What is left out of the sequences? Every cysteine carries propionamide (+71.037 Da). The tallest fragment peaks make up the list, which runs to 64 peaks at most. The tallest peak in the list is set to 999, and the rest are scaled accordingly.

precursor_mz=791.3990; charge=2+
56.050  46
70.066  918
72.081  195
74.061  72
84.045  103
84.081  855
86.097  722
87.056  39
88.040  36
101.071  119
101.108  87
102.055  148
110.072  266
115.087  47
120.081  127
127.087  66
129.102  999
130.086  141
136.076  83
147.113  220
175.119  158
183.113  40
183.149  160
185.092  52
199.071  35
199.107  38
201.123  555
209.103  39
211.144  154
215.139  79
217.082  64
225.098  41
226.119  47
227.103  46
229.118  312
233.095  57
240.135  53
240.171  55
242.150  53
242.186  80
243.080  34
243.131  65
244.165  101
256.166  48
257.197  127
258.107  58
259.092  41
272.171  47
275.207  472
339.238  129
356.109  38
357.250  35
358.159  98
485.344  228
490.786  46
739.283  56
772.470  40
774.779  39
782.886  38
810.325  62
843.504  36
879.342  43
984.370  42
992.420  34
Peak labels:
m/z 147.113: y1 +K
m/z 275.207: y2 +K
m/z 485.344: y4 +PI
m/z 772.470: y6 +CI
m/z 843.504: y7 +A
m/z 490.786: y8(2+) +H
m/z 229.118: b2 +DL
m/z 358.159: b3 +E
m/z 739.283: b6 +EDH
m/z 810.325: b7 +A
m/z 984.370: b8 +C
m/z 129.102: y1-H2O
m/z 130.086: y1-NH3
m/z 257.197: y2-H2O
m/z 88.040: a1
m/z 201.123: a2
m/z 782.886: parent-NH3(2+)
m/z 183.149: internal-IP-CO
m/z 209.103: internal-HA
m/z 211.144: internal-IP
m/z 215.139: internal-LE-CO
m/z 242.186: internal-IK
m/z 243.131: internal-LE
m/z 259.092: internal-EE
m/z 339.238: internal-PIK
m/z 70.066: P immonium
m/z 84.045: E-H2O immonium
m/z 84.081: K-NH3 immonium
m/z 86.097: L/I immonium
m/z 101.108: K immonium
m/z 102.055: E immonium
m/z 110.072: H immonium
First choice: DLEEDHACIPIKK (almost certain)
Monoisotopic mass: 1580.7868 Da; Intensity explained: 79%; Backbone bonds with an ion: 9 of 12; Taxon: Homo sapiens; Stretches of unproven order: D1-L2, E4-D5, P10-I11

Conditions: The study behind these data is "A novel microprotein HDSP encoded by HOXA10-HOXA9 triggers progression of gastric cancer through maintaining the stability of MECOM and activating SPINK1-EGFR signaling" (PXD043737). The biological source of the sample is Homo sapiens. The proteins had been digested by trypsin. The peptide ions were fragmented by HCD; the mass spectrometer was Q Exactive HF.